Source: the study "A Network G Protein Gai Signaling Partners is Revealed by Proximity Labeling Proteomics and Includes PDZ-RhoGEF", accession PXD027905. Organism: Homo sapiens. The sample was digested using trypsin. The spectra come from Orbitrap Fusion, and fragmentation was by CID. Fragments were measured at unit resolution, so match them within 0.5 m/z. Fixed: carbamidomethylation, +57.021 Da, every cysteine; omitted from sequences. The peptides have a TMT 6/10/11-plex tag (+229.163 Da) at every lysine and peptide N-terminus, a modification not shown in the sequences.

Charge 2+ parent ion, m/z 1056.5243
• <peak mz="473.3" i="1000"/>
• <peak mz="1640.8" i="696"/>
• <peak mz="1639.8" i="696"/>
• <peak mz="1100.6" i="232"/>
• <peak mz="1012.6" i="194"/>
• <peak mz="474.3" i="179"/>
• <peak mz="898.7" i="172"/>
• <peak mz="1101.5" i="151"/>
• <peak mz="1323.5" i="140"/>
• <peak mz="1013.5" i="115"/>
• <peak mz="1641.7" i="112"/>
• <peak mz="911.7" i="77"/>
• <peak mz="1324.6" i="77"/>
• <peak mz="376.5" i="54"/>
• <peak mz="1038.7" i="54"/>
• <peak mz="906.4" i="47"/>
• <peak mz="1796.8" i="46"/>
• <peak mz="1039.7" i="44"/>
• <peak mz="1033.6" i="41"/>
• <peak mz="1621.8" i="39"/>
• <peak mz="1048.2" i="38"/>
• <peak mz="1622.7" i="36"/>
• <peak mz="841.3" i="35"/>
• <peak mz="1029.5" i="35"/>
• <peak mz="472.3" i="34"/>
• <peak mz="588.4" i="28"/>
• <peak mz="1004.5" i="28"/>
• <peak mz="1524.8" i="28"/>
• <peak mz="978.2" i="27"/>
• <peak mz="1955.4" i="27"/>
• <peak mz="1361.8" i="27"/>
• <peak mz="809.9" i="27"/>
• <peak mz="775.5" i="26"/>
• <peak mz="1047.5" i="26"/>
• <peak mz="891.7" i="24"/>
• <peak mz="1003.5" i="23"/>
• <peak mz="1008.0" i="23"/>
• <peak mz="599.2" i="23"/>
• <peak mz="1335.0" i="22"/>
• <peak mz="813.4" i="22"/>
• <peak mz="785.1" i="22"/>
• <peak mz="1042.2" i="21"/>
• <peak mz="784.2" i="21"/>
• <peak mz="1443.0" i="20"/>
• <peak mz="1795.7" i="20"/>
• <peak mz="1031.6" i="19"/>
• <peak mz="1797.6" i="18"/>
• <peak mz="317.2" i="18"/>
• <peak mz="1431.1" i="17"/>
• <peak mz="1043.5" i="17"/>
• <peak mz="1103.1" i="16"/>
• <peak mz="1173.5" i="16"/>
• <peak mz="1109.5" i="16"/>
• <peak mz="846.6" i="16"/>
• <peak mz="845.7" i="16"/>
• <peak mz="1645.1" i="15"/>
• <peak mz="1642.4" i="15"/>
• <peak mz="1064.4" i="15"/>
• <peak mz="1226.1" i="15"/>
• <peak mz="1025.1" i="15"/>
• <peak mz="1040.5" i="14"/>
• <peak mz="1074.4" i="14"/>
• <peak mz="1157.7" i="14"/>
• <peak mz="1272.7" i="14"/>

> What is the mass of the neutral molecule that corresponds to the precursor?
Using (m/z − 1.00728) × 2, the mass is 2111.034 Da.

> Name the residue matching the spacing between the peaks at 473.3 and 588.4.
Gap 115.1: aspartate (D), residue mass 115.0.

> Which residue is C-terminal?
K, that is, lysine.

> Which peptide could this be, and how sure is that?
SPGGAGGGASGDGGFYDPK - 99%

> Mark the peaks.
473.3,y(2)
1640.8,b(17) M+1
1639.8,b(17)
1100.6,b(12)
1012.6,y(7)
474.3,y(2) M+1
898.7,y(5) or y(18)++
1101.5,b(12) M+1
1013.5,y(7) M+1
376.5,y(1)
1621.8,b(17)-H2O
1622.7,b(17)-H2O M+1
588.4,y(3)
1524.8,b(16)
1361.8,b(15)
1047.5,prec-H2O++
599.2,b(5)
813.4,a(9)

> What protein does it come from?
Isoform Alpha of Nectin-2 (NECTIN2, Q92692-2), residues 393 to 411.